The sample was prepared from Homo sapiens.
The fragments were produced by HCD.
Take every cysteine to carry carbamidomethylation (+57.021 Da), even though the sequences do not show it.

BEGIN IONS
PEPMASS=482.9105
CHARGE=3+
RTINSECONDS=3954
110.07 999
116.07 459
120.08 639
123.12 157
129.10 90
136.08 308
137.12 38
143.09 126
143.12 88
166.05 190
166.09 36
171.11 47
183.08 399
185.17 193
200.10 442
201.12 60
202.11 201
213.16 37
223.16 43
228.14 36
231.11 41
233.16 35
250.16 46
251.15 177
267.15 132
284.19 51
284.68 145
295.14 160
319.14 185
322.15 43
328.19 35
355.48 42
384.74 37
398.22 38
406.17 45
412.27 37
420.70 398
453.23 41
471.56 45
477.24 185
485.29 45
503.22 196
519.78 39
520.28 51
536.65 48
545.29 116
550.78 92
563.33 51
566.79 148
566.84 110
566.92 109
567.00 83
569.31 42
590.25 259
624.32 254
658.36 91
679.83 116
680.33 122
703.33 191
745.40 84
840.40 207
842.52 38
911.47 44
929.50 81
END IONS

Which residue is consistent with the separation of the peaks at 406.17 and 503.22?
They sit 97.05 apart, and that matches proline (P) (residue mass 97.05).

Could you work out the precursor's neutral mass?
By the relation M = (m/z − 1.00728) × 3, M is 1445.710 Da.

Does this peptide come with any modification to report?
Negative.

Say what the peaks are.
y2+ at 319.14, y3+ at 406.17, y4+ at 503.22, y5+ at 590.25, y6+ at 703.33, y7+ at 840.40, y7++ at 420.70, y8++ at 477.24, y9++ at 550.78, y10++ at 624.32, b2+ at 200.10, y11-NH3++ at 679.83, b2-NH3+ at 183.08, int(LS) at 201.12, int(LH-CO) at 223.16, int(LH) at 251.15, int(FF-CO) at 267.15, int(FF) at 295.14, int(PSH) at 322.15, int(FLH) at 398.22, int(FFLH) at 545.29, immonium H at 110.07, immonium F at 120.08, immonium Y at 136.08, y11-NH3++ 13C at 680.33

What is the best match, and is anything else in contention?
AQFFLHLSPSHY (very high)

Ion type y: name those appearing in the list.
y2, y3, y4, y5, y6, y7, y8, y9 and y10.

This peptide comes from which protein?
ER membrane protein complex subunit 1 (EMC1, Q8N766), residues 289 to 300.

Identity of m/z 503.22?
The ion y4+ gives the peak at m/z 503.22; it corresponds to the last 4 residues (PSHY), charge 1+.